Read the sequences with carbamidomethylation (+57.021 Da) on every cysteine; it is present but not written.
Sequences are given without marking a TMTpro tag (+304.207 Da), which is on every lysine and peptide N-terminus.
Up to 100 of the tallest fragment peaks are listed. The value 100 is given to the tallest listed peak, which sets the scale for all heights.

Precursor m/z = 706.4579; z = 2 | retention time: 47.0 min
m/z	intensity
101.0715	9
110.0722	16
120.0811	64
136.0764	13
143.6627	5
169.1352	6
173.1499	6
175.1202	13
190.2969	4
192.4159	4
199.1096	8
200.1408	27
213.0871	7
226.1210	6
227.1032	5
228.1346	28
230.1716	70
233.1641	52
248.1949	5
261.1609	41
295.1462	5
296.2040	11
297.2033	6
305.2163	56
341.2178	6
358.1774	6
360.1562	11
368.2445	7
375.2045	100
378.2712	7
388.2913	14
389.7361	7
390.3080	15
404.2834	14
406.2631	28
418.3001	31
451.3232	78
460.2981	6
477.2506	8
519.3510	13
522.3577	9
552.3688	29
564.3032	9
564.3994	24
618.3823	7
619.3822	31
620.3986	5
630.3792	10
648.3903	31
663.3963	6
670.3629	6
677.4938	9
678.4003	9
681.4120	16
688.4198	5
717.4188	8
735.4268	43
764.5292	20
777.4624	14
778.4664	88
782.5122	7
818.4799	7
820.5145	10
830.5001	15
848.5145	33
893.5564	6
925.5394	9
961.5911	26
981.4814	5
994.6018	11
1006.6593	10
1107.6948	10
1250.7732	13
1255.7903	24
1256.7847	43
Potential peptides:
#1 TLESLLK (99%)
Modifications: only the fixed ones; Chemical formula: C52[13C]14H116N10[15N]4O18; Error: +4.9 ppm; Share of listed intensity explained: 30%; Backbone bonds with an ion: 6 of 6; Protein: Sphingomyelin phosphodiesterase (Smpd1, Q04519); Residues: 254-260; Species: Mus musculus; Neutral mass: 1410.901 Da
Labelled peaks:
305.2163: whole tag
378.2712: a1
406.2631: b1
451.3232: y1
519.3510: b2
564.3994: y2
620.3986: a3
630.3792: b3-H2O
648.3903: b3
677.4938: y3
717.4188: b4-H2O
735.4268: b4
764.5292: y4
820.5145: a5
830.5001: b5-H2O
848.5145: b5
893.5564: y5
961.5911: b6
1006.6593: y6

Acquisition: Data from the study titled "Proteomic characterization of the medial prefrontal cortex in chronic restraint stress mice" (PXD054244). Species of origin: Mus musculus. Recorded for this sample: material: medial prefrontal cortex. Peptides were produced with trypsin as the protease. The instrument was Orbitrap Fusion Lumos.